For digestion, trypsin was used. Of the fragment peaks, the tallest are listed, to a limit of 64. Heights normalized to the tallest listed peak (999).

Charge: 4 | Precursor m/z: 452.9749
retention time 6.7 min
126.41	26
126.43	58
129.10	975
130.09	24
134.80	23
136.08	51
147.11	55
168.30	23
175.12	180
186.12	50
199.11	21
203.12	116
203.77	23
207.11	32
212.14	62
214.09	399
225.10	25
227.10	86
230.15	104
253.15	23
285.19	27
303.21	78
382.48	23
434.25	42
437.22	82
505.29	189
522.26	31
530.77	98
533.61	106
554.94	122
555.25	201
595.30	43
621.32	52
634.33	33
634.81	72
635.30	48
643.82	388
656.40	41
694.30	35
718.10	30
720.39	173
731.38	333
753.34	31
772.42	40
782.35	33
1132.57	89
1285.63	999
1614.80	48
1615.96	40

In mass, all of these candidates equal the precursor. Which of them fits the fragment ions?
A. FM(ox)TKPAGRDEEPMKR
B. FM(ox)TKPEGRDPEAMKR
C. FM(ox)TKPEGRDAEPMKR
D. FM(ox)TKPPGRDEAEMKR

The answer is B. Looking at matched b and y ions, we get 5 for A, 8 for B, 5 for C and 5 for D.

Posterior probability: 0.99
Matched peaks: 175.12 y(1), 253.15 y(4)^2+, 303.21 y(2), 434.25 y(3), 505.29 y(4), 555.25 PEGRD internal, 634.33 y(5), 634.81 y(11)-NH3^2+, 731.38 y(6), 1285.63 y(11)